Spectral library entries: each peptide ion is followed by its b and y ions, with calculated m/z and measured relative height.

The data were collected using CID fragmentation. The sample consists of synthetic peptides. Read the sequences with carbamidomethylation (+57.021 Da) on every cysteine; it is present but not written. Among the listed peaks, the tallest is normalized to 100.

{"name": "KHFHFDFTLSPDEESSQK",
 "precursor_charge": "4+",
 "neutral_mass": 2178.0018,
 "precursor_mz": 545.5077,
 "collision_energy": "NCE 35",
 "mz_array": [207.118, 225.121, 233.124, 266.161, 271.466, 275.171, 289.643, 320.489, 349.182, 354.164, 354.171, 362.203, 391.866, 406.696, 411.677, 413.230, 420.877, 449.235, 453.228, 460.204, 480.230, 491.570, 503.720, 530.754, 534.584, 550.288, 560.262, 578.278, 587.296, 606.609, 630.812, 678.306, 679.338, 684.310, 684.320, 697.357, 707.321, 736.852, 741.833, 801.373, 812.384, 815.368, 822.348, 865.894, 909.410, 919.400, 952.926, 957.431, 959.452, 1006.432, 1025.961, 1060.500, 1119.516, 1173.584, 1260.616],
 "intensity_array": [1, 1, 1, 1, 1, 1, 1, 1, 1, 4, 4, 6, 1, 1, 1, 1, 13, 21, 3, 100, 1, 14, 6, 3, 18, 1, 1, 42, 14, 4, 70, 12, 4, 3, 3, 1, 9, 16, 1, 10, 1, 1, 4, 2, 1, 5, 1, 1, 1, 1, 1, 1, 1, 1, 1],
 "annotation": ["b3++", "y4++", "b5+++", "b2+", "b6+++", "y2+", "y5++", "b7+++", "b5++", "y6++", "b8+++", "y3+", "b9+++", "b6++", "y7++", "b3+", "b10+++", "y4+", "b11+++", "y8++", "b7++", "b12+++", "y9++", "b8++", "b13+++", "b4+", "y10++", "y5+", "b9++", "b15+++", "b10++", "b17+++", "b11++", "y17+++", "y12++", "b5+", "y6+", "b12++", "y13++", "b13++", "b6+", "y14++", "y7+", "b14++", "b15++", "y8+", "b16++", "y16++", "b7+", "y9+", "y17++", "b8+", "y10+", "b9+", "b10+"]}

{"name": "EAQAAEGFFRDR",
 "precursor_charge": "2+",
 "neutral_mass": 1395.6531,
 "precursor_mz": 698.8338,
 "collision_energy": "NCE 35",
 "mz_array": [201.087, 290.146, 329.146, 399.206, 400.183, 446.247, 463.728, 471.220, 499.246, 534.765, 554.265, 593.315, 598.794, 600.262, 611.778, 634.313, 657.284, 740.384, 797.405, 804.352, 926.448, 951.421, 997.485, 1068.522, 1107.522, 1196.581, 1222.549, 1267.618],
 "intensity_array": [1, 4, 4, 27, 5, 1, 2, 3, 4, 10, 1, 2, 10, 7, 1, 100, 1, 2, 30, 2, 3, 1, 3, 2, 7, 1, 73, 1],
 "annotation": ["b2+", "y2+", "b3+", "y6++", "b4+", "y3+", "y7++", "b5+", "y8++", "y9++", "b10++", "y4+", "y10++", "b6+", "b11++", "y11++", "b7+", "y5+", "y6+", "b8+", "y7+", "b9+", "y8+", "y9+", "b10+", "y10+", "b11+", "y11+"]}

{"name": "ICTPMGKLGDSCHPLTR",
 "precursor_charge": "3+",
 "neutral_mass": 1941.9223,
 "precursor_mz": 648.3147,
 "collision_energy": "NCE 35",
 "mz_array": [195.129, 243.655, 274.122, 276.167, 312.185, 375.170, 389.251, 392.200, 435.716, 451.235, 472.222, 479.746, 486.303, 493.230, 521.740, 537.260, 578.282, 580.776, 603.263, 623.362, 642.330, 670.841, 729.320, 736.361, 777.847, 783.393, 784.887, 788.379, 834.389, 835.411, 870.425, 884.913, 901.463, 915.426, 958.485, 985.452, 1042.474, 1073.512, 1155.557, 1160.544, 1320.574, 1340.674, 1457.633, 1471.714],
 "intensity_array": [1, 1, 6, 1, 3, 5, 1, 1, 11, 1, 1, 1, 14, 1, 2, 2, 4, 1, 3, 4, 3, 8, 7, 5, 2, 1, 60, 1, 1, 100, 5, 2, 1, 12, 1, 1, 2, 5, 2, 1, 1, 1, 1, 1],
 "annotation": ["y3++", "y4++", "b2+", "y2+", "y5++", "b3+", "y3+", "y6++", "y7++", "b8++", "b4+", "b9++", "y4+", "y8++", "y9++", "b10++", "y10++", "b11++", "b5+", "y5+", "y11++", "y12++", "b13++", "y13++", "b14++", "y6+", "y14++", "b7+", "b15++", "y15++", "y7+", "b16++", "b8+", "y16++", "b9+", "y8+", "y9+", "b10+", "y10+", "b11+", "b12+", "y12+", "b13+", "y13+"]}

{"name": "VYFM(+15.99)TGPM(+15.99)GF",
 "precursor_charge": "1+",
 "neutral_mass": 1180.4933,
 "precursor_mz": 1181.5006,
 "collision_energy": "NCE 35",
 "mz_array": [370.143, 410.207, 467.196, 524.217, 557.243, 625.265, 658.291, 715.312, 772.300, 812.365, 919.369, 959.400, 1016.422, 1082.432],
 "intensity_array": [3, 1, 71, 57, 3, 93, 7, 13, 44, 2, 100, 25, 21, 6],
 "annotation": ["y3+", "b3+", "y4+", "y5+", "b4+", "y6+", "b5+", "b6+", "y7+", "b7+", "y8+", "b8+", "b9+", "y9+"]}

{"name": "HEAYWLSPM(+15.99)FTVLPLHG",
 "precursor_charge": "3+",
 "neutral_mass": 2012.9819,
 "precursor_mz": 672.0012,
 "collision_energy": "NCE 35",
 "mz_array": [212.121, 213.098, 251.108, 267.109, 318.197, 326.182, 338.146, 344.148, 400.690, 423.235, 442.255, 444.206, 492.732, 501.209, 515.773, 536.319, 564.299, 566.250, 607.816, 635.388, 639.784, 664.358, 687.289, 690.308, 736.435, 739.842, 757.397, 796.384, 800.373, 838.929, 883.504, 887.405, 901.453, 984.457, 1030.539, 1127.592, 1131.493, 1214.624, 1278.561, 1327.708],
 "intensity_array": [2, 5, 1, 3, 3, 6, 3, 3, 6, 57, 5, 8, 2, 9, 8, 69, 100, 18, 21, 45, 20, 3, 13, 11, 10, 45, 10, 66, 23, 4, 20, 64, 8, 2, 10, 5, 3, 4, 1, 1],
 "annotation": ["y4++", "y2+", "b4++", "b2+", "y6++", "y3+", "b3+", "b5++", "b6++", "y4+", "y8++", "b7++", "b8++", "b4+", "y9++", "y5+", "y10++", "b9++", "y11++", "y6+", "b10++", "y12++", "b5+", "b11++", "y7+", "b12++", "y13++", "b13++", "b6+", "y14++", "y8+", "b7+", "b15++", "b8+", "y9+", "y10+", "b9+", "y11+", "b10+", "y12+"]}